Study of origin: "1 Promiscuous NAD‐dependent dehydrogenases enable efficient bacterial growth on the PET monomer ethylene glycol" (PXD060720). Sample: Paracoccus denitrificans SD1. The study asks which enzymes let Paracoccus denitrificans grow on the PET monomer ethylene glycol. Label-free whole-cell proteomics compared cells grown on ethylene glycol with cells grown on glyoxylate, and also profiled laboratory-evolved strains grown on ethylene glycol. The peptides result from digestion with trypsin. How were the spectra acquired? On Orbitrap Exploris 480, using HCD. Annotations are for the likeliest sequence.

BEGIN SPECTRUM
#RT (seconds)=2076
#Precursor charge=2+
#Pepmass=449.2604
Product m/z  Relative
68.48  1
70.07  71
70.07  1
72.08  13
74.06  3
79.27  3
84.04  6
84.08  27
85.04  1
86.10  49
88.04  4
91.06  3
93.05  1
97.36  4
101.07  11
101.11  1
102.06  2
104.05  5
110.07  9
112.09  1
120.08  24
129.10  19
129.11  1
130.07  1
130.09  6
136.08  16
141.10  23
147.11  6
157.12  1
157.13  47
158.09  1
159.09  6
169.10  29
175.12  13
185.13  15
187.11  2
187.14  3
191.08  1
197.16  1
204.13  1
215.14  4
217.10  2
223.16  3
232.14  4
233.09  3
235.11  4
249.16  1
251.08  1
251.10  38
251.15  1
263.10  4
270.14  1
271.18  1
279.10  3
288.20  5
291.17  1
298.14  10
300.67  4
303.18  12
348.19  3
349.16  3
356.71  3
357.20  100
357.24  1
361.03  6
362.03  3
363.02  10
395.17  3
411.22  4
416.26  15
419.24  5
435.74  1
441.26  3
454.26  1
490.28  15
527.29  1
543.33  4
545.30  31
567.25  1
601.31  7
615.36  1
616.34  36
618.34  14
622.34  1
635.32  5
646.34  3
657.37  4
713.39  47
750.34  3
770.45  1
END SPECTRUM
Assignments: 70.07 P immonium, 84.04 E-H2O immonium, 86.10 L/I immonium, 102.06 E immonium, 112.09 R-NH3 immonium, 129.11 R immonium, 141.10 internal PA-CO, 157.13 a2, 158.09 y1-NH3, 169.10 internal PA, 175.12 y1, 185.13 b2, 232.14 y2, 298.14 internal PAE, 303.18 y3, 348.19 y7-H2O++, 357.20 y7++, 411.22 internal LPAE, 416.26 y4, 527.29 y5-H2O, 545.30 y5, 616.34 y6, 713.39 y7
Candidate: ALPAELAGR
ID confidence: very high
Formula: C39H68N12O12 | Error: -1.9 ppm | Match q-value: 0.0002 | Precursor neutral mass: 896.506 Da | Residues the ladder does not order: A1-L2